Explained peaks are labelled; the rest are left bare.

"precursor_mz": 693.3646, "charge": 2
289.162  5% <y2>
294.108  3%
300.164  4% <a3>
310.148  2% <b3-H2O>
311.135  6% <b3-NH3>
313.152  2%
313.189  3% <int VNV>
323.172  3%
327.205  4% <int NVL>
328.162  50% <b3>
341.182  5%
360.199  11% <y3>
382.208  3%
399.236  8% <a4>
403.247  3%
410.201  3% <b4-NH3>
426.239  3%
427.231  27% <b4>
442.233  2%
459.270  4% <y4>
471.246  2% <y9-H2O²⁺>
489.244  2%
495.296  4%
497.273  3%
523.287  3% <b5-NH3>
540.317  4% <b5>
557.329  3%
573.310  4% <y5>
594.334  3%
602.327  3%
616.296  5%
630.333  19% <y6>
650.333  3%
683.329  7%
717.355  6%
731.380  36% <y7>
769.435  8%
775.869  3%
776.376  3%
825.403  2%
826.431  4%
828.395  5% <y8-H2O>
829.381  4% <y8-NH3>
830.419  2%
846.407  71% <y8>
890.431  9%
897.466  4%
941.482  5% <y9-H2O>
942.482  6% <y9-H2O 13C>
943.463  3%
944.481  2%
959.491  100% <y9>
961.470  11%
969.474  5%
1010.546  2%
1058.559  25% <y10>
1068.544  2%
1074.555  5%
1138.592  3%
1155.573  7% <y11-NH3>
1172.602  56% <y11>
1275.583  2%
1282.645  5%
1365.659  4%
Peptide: NVNVLDTGNVANR
Match probability: 90%
Close rivals: n/a
Formula: C56H96N20O21
Precursor error: +6.3 ppm
Matched intensity: 77%
Source protein: succinate dehydrogenase (sdhA, Q1D6J1)
Protein positions: 517-529
Species: Myxococcus xanthus
Neutral mass: 1384.715 Da
Residues the ladder does not order: N1-V2, N12-R13

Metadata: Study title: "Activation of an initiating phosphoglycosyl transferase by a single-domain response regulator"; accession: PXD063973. The analysed material came from Myxococcus xanthus DK 1622. The protease here was trypsin. Fragment spectra were generated by HCD and measured on Orbitrap Exploris 480.